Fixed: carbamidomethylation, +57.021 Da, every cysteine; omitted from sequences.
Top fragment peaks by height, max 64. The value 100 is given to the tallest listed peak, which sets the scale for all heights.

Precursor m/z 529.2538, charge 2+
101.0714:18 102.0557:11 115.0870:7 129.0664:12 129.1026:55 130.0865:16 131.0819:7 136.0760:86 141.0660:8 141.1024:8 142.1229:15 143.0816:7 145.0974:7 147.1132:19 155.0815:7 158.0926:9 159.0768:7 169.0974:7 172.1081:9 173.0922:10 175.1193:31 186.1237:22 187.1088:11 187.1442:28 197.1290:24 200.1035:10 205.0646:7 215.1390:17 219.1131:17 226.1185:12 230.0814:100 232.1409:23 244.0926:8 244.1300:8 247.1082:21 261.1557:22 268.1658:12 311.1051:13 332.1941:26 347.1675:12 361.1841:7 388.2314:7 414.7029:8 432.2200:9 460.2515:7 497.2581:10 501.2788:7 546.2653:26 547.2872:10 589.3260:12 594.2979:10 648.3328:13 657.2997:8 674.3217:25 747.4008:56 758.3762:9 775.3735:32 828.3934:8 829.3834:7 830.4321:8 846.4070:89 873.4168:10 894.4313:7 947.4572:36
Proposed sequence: YM[+15.9949]GTGTVANK
Confidence: 99%
Mods: oxidation on M2
Monoisotopic mass: 1056.4910 Da
Share of listed intensity explained: 30%
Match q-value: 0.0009
Source protein: Uncharacterized protein (D9Q98_005113, A0A9D4TNN9)
Location: 101-110
Neutral mass: 1056.493 Da
Fragment matches: 129.1026 is y1-H2O+; 130.0865 is y1-NH3+; 136.0760 is Imm-Y; 147.1132 is y1+; 244.1300 is y2-NH3+; 247.1082 is b2-CH4SO+; 261.1557 is y2+; 311.1051 is b2+; 332.1941 is y3+; 589.3260 is y6+; 747.4008 is y8+; 830.4321 is y9-CH4SO+; 894.4313 is y9+

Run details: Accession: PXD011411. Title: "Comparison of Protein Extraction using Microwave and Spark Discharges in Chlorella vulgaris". Sample origin: Chlorella vulgaris. Sample conditions: material: whole cells; treatment: spark discharge; extract: pellet; time: directly processed. Proteins were cut into peptides with trypsin. Acquired on Q Exactive with HCD.